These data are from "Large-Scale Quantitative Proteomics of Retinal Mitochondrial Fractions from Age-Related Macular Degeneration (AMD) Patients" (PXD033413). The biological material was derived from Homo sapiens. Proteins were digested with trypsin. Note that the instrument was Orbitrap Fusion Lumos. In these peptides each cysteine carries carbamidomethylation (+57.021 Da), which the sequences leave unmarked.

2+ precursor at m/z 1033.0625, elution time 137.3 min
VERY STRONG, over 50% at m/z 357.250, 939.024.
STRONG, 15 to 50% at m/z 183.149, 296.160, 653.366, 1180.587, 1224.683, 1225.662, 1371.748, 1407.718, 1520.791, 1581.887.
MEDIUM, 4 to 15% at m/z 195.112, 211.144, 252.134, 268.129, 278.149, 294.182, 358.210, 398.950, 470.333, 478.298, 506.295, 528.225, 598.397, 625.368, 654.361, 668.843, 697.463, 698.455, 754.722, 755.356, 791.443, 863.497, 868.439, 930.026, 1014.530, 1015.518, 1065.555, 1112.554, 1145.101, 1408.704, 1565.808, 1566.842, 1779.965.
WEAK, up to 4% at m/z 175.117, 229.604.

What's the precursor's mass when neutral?
The neutral mass is 2064.110 Da, from (m/z − 1.00728) × 2.

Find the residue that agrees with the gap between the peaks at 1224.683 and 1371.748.
Peak-to-peak difference 147.065; matches phenylalanine (F), residue mass 147.068.

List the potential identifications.
STPPTPIFPISDDVGAIPIK
Confidence: 0.99

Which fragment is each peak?
y3 = 357.25; y4 = 470.33; y6 = 598.40; y7 = 697.46; y12 = 1224.68; y13 = 1371.75; y15 = 1581.89; y15++ = 791.44; y18++ = 939.02; y18-H2O++ = 930.03; b3-H2O = 268.13; internal-PI-CO = 183.15; internal-PP = 195.11; internal-PI = 211.14; internal-TPP-H2O = 278.15; internal-TPP = 296.16; internal-PIF = 358.21; internal-PPTPI = 506.30; internal-PPTPIF = 653.37

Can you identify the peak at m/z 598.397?
The peak at m/z 598.397 is the ion y6, which here means the last 6 residues (GAIPIK), charge 1+.

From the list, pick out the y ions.
y3, y4, y6, y7, y12, y13, y15 and y18.